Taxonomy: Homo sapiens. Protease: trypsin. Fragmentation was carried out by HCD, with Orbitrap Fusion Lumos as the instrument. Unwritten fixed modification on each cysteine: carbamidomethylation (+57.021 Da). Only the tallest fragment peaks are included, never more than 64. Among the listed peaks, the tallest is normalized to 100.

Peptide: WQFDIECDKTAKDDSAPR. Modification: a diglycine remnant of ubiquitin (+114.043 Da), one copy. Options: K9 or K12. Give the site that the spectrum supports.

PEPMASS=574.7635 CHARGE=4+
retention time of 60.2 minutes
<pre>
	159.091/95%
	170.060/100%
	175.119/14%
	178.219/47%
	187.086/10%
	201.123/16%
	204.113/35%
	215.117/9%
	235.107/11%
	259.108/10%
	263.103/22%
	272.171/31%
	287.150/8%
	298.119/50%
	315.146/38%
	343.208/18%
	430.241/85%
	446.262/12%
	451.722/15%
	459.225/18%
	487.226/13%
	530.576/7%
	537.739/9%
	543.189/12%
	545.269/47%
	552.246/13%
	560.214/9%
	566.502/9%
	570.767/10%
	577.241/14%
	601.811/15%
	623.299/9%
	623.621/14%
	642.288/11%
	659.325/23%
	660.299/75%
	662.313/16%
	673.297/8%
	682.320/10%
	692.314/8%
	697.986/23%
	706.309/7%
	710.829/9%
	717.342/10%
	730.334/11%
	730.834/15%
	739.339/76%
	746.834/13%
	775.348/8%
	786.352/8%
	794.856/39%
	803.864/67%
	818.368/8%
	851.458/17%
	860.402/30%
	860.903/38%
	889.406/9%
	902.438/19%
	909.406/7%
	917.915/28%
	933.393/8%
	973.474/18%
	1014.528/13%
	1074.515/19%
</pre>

The modification sits at K12, so the peptide is WQFDIECDKTAK(gg)DDSAPR. y7+ at 902.438, y8+ at 973.474 and y9+ at 1074.515 can be matched with the modification on K12, but not with it on K9.

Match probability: 99%
Matched peaks: 159.09 W immonium; 175.12 y1+; 235.11 FD-CO internal; 263.10 FD internal; 272.17 y2+; 287.15 a2+; 298.12 b2-NH3+; 315.15 b2+; 343.21 y3+; 430.24 y4+; 451.72 y7++; 545.27 y5+; 560.21 b4-NH3+; 577.24 b4+; 601.81 y10++; 642.29 y6-H2O+; 659.33 y11++; 660.30 y6+; 673.30 b5-NH3+; 730.33 y12-H2O++; 730.83 y12-NH3++; 739.34 y12++; 794.86 y13-H2O++; 803.86 y13++; 860.40 y14++; 860.90 y14++ isotope; 902.44 y7+; 909.41 y15-NH3++; 917.92 y15++; 973.47 y8+; 1074.52 y9+